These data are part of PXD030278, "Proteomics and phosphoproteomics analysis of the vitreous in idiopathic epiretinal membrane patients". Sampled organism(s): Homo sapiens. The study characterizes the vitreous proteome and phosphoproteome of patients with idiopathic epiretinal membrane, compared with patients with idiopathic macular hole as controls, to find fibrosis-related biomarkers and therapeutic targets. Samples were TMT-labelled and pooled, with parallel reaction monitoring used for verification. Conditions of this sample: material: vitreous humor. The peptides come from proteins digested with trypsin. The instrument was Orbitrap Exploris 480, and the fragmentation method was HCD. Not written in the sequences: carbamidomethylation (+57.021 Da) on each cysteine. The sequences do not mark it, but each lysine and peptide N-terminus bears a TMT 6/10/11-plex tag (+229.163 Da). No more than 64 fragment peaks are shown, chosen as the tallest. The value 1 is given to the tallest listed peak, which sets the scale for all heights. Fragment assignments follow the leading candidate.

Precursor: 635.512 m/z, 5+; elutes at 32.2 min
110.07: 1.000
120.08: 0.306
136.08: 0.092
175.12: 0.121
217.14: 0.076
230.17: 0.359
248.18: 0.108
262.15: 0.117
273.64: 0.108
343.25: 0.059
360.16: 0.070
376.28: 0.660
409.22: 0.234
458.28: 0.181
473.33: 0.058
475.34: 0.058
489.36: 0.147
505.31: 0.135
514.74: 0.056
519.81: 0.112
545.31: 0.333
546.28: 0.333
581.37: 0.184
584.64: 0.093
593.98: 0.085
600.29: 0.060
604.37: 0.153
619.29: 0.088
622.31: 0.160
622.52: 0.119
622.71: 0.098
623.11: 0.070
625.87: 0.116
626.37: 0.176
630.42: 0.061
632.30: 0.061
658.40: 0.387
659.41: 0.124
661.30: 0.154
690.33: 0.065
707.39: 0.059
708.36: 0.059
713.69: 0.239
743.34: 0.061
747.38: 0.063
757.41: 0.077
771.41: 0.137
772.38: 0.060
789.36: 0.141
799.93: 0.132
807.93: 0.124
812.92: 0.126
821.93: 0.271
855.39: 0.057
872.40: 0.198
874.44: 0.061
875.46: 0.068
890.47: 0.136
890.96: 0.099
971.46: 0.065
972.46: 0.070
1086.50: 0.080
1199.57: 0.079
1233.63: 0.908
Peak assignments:
110.07: imm H
120.08: imm F
175.12: y1
230.17: cleaved tag
262.15: y2
273.64: y4++
343.25: b1
360.16: internal MLD
409.22: y3
458.28: b2
545.31: b3
546.28: y4
593.98: b13+++
600.29: y10-CH4SO++
622.71: p-CH4SO^5
632.30: y10++
658.40: b4
661.30: y5
707.39: b10++
713.69: b16+++
771.41: b11++
789.36: y6
812.92: b12-H2O++
821.93: b12++
872.40: y7-CH4SO
971.46: b22+++
1086.50: y9-CH4SO
1199.57: y10-CH4SO
Shortlist:
* IDSLLENDRQQTHMLDVM(ox)QDHFSR (50%)
* IDSLLENDRQQTHM(ox)LDVMQDHFSR (50%)
The doubt is over which residue is modified.